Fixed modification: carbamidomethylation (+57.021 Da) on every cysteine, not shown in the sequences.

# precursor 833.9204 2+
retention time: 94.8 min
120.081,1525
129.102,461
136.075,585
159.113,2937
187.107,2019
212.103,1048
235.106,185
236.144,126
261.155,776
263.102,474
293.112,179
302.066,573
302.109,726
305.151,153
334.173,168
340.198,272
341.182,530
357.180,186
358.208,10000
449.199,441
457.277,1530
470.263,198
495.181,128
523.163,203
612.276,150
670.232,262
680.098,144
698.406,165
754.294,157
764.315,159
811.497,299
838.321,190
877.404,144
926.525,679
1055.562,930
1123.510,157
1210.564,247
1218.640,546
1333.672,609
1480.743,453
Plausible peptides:
1. SVFDYEDIQLVPNK (0.99)
Calculated mass: 1665.8250 Da | Error: +0.7 ppm | Matched intensity: 91% | Cleavages seen: 10 of 13 | Precursor neutral mass: 1665.826 Da | Order not shown by the fragments: S1-V2, Q9-L10, N13-K14
Assigned peaks:
120.081,1525 F immonium
129.102,461 y1-H2O
136.075,585 Y immonium
159.113,2937 a2
187.107,2019 b2
212.103,1048 internal PN
235.106,185 internal FD-CO
236.144,126 n/a
261.155,776 y2
263.102,474 internal FD
293.112,179 internal YE
302.066,573 n/a
302.109,726 n/a
305.151,153 n/a
334.173,168 b3
340.198,272 y3-H2O
341.182,530 y3-NH3
357.180,186 n/a
358.208,10000 y3
449.199,441 b4
457.277,1530 y4
470.263,198 internal DIQL
495.181,128 n/a
523.163,203 internal DYED
612.276,150 b5
670.232,262 n/a
680.098,144 n/a
698.406,165 y6
754.294,157 n/a
764.315,159 n/a
811.497,299 y7
838.321,190 b7-H2O
877.404,144 n/a
926.525,679 y8
1055.562,930 y9
1123.510,157 n/a
1210.564,247 b10
1218.640,546 y10
1333.672,609 y11
1480.743,453 y12

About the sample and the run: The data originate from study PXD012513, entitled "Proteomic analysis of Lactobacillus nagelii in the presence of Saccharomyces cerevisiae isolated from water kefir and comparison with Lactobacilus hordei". Experimental condition: organism: Liquorilactobacillus hordei; strain: TMW 1.1822; material: whole culture cells; treatment: none (single culture); time: 10 hour; medium: water kefir medium. Proteins were proteolysed with trypsin. Instrument: Q Exactive HF (fragmentation by HCD).